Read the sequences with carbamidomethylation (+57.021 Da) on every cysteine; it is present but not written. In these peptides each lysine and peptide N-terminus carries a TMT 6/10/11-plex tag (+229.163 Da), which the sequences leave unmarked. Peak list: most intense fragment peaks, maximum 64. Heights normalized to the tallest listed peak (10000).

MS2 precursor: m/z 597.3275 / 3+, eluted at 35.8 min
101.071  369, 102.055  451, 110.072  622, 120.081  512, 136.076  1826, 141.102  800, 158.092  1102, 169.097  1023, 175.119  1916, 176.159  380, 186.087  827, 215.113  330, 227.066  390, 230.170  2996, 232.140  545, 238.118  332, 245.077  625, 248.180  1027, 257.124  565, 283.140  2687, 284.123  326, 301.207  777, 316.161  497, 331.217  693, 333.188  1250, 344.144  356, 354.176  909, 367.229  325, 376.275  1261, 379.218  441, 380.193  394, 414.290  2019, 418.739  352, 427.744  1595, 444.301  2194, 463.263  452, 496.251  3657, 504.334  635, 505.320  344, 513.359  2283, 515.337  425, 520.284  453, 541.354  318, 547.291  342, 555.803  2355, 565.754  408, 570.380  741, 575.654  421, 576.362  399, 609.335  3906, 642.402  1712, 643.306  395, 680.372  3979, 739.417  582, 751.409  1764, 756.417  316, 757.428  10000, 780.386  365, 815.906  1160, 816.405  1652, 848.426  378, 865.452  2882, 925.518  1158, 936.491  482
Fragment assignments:
  175.119 y1
  232.140 y2
  333.188 y3
  496.251 y4
  609.335 y5
  680.372 y6
  751.409 y7
  865.452 y8
  936.491 y9
  301.207 b1
  414.290 b2
  513.359 b3
  642.402 b4
  757.428 b5
  925.518 b7
  158.092 y1-NH3
  215.113 y2-NH3
  316.161 y3-NH3
  848.426 y8-NH3
  739.417 b5-H2O
  141.102 int. PA-CO
  169.097 int. PA
  186.087 int. AN
  227.066 int. ED-H2O
  245.077 int. ED
  257.124 int. ANA
  283.140 int. PAN
  284.123 int. DPA
  344.144 int. VED
  354.176 int. PANA
  102.055 Imm-E
  136.076 Imm-Y
  230.170 cleaved tag
Top candidate: AIVEDPANAALYTGR [99%]
Modified residues: only the fixed ones; Elemental formula: C76[13C]4H129N20[15N]O25; Precursor error: +1.9 ppm; Intensity explained: 72%; From protein: Malate dehydrogenase (DQK91_21620, A0A6P1ZBZ7); Position in protein: 49-63; Order not fixed by the main ion series: none

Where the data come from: The biological source of the sample is Oceanidesulfovibrio marinus. Recorded for this sample: run type: fraction series; strain: CS1; material: cells. Digestion: trypsin. Mass spectrometer: Q Exactive Plus. Fragmentation method: HCD.